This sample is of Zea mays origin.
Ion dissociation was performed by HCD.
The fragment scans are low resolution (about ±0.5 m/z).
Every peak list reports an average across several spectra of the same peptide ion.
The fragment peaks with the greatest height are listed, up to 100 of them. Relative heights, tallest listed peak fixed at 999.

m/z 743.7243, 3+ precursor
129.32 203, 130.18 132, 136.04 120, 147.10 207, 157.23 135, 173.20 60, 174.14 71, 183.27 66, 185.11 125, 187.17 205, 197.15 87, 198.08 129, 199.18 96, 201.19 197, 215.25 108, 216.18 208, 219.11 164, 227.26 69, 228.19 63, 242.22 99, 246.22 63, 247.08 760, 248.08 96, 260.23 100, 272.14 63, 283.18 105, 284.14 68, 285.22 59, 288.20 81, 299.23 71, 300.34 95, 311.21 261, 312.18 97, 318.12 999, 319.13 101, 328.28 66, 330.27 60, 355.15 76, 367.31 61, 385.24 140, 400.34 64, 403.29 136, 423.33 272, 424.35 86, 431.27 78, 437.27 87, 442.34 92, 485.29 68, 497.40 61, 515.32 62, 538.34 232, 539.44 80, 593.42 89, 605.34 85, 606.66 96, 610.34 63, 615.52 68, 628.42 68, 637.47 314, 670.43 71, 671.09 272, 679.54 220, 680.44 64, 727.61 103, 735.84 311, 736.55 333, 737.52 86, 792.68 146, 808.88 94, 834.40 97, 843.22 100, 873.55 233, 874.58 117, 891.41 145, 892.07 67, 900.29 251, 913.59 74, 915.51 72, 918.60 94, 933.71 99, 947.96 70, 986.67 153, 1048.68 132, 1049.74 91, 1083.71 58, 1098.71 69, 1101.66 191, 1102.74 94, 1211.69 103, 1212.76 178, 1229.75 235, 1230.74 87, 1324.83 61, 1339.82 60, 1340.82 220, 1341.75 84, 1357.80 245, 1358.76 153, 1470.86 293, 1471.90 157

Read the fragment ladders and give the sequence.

In neutral form, the 3+ precursor at m/z 743.7243 has a mass of 2228.151 Da.

With water plus a proton (19.018) as the starting point, the y ladder from the C-terminus reads:
y1 147.10: +128.08 = K/Q
y2 260.23: +113.13 = L/I
y3 423.33: +163.10 = Y
y4 538.34: +115.01 = D
y5 637.47: +99.13 = V
y6 736.55: +99.08 = V
y7 873.55: +137.00 = H
y8 986.67: +113.12 = L/I
y9 1101.66: +114.99 = D
y10 1229.75: +128.09 = K/Q
y11 1357.80: +128.05 = K/Q
y12 1470.86: +113.06 = L/I
Difference between MH+ and the last y ion: 758.30 = a gap that this step does not resolve

b ladder as read from the N-terminus, with a proton (1.007) as the base:
b2 247.08: +246.07 = perhaps D + M, or F + V, or M(+15.99) + V (order unknown)
b3 318.12: +71.04 = A
b4 431.27: +113.15 = L/I

Across the two ladders, b 431.27 to the complement of y 1470.86: 328.04 = a gap that this step does not resolve

So far the sequence reads (246.07 Da)AL(328.04 Da)L(K/Q)(K/Q)DLHVVDYL(K/Q), with masses in place of the unread parts. Mass does not tell L from I, so L stands for either.

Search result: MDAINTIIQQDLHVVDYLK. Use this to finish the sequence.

246.07 = MD (calculated 246.067)
328.04 = NTI (calculated 328.175)
Calculated mass 2228.151 Da; observed 2228.151 Da.

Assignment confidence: almost certain, 99%
Matched peaks: 147.10: y1; 260.23: y2; 423.33: y3; 538.34: y4; 637.47: y5; 736.55: y6; 873.55: y7; 986.67: y8; 1101.66: y9; 1229.75: y10; 615.52: y10²⁺; 1357.80: y11; 679.54: y11²⁺; 1470.86: y12; 735.84: y12²⁺; 792.68: y13²⁺; 843.22: y14²⁺; 900.29: y15²⁺; 247.08: b2; 318.12: b3; 431.27: b4; 242.22: y2-H2O; 1083.71: y9-H2O; 1211.69: y10-H2O; 628.42: b6-H2O; 219.11: a2; 403.29: a4; 136.04: Y immonium; 424.35: y3 M+1; 539.44: y4 M+1; 737.52: y6 M+1; 874.58: y7 M+1; 1102.74: y9 M+1; 1230.74: y10 M+1; 1358.76: y11 M+1; 1471.90: y12 M+1